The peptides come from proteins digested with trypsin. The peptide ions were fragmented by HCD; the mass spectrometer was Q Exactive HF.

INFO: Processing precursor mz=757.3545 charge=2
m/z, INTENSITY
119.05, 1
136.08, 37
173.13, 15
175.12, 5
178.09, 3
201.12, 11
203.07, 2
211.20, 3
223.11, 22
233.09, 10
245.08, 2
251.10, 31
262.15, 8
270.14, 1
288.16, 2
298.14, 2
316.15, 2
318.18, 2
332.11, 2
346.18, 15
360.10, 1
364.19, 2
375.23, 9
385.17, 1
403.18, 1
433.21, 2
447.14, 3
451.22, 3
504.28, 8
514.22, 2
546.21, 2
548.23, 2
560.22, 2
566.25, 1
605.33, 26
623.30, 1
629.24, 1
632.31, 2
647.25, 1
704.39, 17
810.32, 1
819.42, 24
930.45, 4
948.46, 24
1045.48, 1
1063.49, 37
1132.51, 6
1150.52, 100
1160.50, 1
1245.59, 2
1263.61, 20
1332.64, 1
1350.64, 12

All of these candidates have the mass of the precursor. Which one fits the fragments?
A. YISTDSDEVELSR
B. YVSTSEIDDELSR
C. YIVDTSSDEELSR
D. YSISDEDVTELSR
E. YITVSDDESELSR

D, peptide YSISDEDVTELSR.

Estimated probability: 0.99
Labelled peaks: 175.12 = y1, 262.15 = y2, 375.23 = y3, 504.28 = y4, 605.33 = y5, 704.39 = y6, 819.42 = y7, 948.46 = y8, 1063.49 = y9, 1150.52 = y10, 1263.61 = y11, 632.31 = y11^2+, 1350.64 = y12, 251.10 = b2, 364.19 = b3, 451.22 = b4, 566.25 = b5, 810.32 = b7, 930.45 = y8-H2O, 1045.48 = y9-H2O, 1132.51 = y10-H2O, 1245.59 = y11-H2O, 623.30 = y11-H2O^2+, 1332.64 = y12-H2O, 233.09 = b2-H2O, 346.18 = b3-H2O, 433.21 = b4-H2O, 548.23 = b5-H2O, 223.11 = a2, 173.13 = SI-CO internal, 201.12 = SI internal, 203.07 = SD internal, 245.08 = DE internal, 270.14 = SIS-H2O internal, 288.16 = SIS internal, 298.14 = ISD-H2O internal, 316.15 = ISD internal, 332.11 = SDE internal, 360.10 = DED internal, 403.18 = SISD internal, 447.14 = SDED internal, 136.08 = imm Y